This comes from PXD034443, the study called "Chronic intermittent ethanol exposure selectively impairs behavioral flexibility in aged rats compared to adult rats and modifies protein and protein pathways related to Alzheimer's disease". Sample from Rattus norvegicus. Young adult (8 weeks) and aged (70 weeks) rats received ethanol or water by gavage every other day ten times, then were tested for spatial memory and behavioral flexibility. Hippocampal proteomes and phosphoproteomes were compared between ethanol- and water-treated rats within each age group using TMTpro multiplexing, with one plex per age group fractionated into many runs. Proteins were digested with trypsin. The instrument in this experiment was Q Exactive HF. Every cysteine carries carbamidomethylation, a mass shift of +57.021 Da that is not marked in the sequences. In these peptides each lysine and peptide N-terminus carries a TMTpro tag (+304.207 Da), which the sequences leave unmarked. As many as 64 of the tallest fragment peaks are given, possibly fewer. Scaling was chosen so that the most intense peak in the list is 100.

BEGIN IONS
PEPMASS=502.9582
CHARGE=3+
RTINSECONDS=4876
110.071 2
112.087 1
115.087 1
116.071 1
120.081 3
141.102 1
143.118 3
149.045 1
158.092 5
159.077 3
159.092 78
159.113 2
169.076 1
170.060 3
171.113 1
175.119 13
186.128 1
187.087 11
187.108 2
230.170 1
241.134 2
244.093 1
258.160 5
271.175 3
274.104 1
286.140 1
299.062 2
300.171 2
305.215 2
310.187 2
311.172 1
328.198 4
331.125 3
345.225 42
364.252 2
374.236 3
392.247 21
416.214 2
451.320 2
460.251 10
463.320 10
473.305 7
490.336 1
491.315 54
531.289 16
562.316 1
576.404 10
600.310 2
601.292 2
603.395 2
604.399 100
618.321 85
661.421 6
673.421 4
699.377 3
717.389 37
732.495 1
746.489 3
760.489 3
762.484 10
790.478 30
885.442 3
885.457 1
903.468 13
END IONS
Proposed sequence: SVLWVSADGLR 0.99
Modified residues: only the fixed ones
Theoretical neutral mass: 1505.8527 Da
Error: +0.1 ppm
Explained intensity: 89%
Cleavages seen: 9 of 10
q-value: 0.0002
Protein match: Numb-like protein (Numbl, A1L1I3)
Protein positions: 116-126
Species: Rattus norvegicus
Fragment matches:
  175.119 y1
  345.225 y3
  460.251 y4
  531.289 y5
  618.321 y6
  717.389 y7
  903.468 y8
  392.247 b1
  491.315 b2
  604.399 b3
  790.478 b4
  158.092 y1-NH3
  271.175 y2-NH3
  328.198 y3-NH3
  600.310 y6-H2O
  601.292 y6-NH3
  699.377 y7-H2O
  885.457 y8-H2O
  473.305 b2-H2O
  364.252 a1
  463.320 a2
  576.404 a3
  762.484 a4
  143.118 internal-GL-CO
  159.077 internal-SA
  159.113 internal-VS-CO
  171.113 internal-GL
  187.108 internal-VS
  244.093 internal-ADG
  274.104 internal-SAD
  286.140 internal-DGL
  300.171 internal-LW
  331.125 internal-SADG
  112.087 R-NH3 immonium
  159.092 W immonium
  305.215 cleaved tag